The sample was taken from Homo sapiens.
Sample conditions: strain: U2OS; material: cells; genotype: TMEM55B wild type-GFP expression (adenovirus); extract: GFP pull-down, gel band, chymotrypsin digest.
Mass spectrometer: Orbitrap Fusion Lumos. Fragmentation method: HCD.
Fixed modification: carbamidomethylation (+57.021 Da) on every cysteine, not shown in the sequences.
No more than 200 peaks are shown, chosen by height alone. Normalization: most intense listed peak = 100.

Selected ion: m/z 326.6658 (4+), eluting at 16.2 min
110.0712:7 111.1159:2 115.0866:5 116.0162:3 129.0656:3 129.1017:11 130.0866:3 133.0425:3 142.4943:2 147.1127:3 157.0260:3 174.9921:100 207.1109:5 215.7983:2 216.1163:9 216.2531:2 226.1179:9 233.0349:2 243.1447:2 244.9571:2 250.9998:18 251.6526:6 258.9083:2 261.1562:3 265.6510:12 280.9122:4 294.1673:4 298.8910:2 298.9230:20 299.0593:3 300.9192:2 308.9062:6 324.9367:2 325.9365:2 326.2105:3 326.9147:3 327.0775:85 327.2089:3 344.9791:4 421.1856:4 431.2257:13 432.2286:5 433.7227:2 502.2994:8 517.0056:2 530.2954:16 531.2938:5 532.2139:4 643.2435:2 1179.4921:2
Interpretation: RHHVPQQCNK
ID confidence: 99%
Chemical formula: C53H86N22O15S
Calculated mass: 1302.6364 Da
Mass error: -1.7 ppm
Explained intensity: 28%
Cleavages seen: 6 of 9
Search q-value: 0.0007
Protein match: Dual E2 ubiquitin-conjugating enzyme/E3 ubiquitin-protein ligase BIRC6 (BIRC6, Q9NR09)
Order not shown by the fragments: R1-H2, P5-Q7
Fragment ions: y1 at 147.1127 | y2 at 261.1562 | y3 at 421.1856 | b2 at 294.1673 | b3 at 431.2257 | b3 2+ at 216.1163 | b4 at 530.2954 | b4 2+ at 265.6510 | y1-H2O at 129.1017 | y1-NH3 at 130.0866 | y2-H2O at 243.1447 | y4-NH3 at 532.2139 | b3-H2O 2+ at 207.1109 | b7-NH3 2+ at 433.7227 | a4 at 502.2994 | immonium H at 110.0712 | immonium C(cam) at 133.0425 | b3 13C at 432.2286 | b4 13C at 531.2938